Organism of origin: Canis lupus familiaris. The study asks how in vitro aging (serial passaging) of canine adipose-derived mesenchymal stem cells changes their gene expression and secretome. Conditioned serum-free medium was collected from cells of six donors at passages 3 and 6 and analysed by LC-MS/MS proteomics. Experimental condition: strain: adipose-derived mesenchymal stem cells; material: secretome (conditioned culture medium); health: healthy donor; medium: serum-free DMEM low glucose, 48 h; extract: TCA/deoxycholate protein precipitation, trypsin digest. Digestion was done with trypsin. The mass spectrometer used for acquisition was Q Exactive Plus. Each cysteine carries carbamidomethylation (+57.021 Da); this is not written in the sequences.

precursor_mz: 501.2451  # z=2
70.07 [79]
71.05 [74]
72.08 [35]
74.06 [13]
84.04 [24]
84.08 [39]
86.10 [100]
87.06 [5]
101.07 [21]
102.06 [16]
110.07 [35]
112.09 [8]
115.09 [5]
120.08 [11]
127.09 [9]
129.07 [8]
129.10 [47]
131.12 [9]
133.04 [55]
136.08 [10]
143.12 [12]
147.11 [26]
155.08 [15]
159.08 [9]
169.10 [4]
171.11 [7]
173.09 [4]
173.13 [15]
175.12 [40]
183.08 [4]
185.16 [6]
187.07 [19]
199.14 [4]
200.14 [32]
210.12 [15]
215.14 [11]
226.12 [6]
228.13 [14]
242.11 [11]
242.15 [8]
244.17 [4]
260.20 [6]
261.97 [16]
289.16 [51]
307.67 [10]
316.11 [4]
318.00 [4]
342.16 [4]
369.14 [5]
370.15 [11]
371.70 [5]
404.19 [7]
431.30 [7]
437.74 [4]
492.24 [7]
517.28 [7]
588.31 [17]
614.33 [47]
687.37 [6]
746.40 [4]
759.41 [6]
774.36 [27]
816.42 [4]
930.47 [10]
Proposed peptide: QVCPLDNR 0.99
Modifications: only the fixed ones
Formula: C40H68N14O14S
Calculated monoisotopic mass: 1000.4760 Da
Mass error: -0.4 ppm
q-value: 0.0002
Observed mass: 1000.476 Da
Fragment ions: 86.10 (immonium L/I) | 70.07 (immonium P) | 133.04 (immonium C(cam)) | 289.16 (y2) | 614.33 (y5) | 175.12 (y1) | 72.08 (immonium V) | 200.14 (a2) | 774.36 (y6) | 84.04 (immonium Q-17) | 101.07 (a1) | 210.12 (b2-18) | 228.13 (b2) | 370.15 (b3-18) | 307.67 (y5(2+)) | 112.09 (immonium R-17) | 404.19 (y3) | 517.28 (y4) | 492.24 (precursor-18(2+)) | 87.06 (immonium N)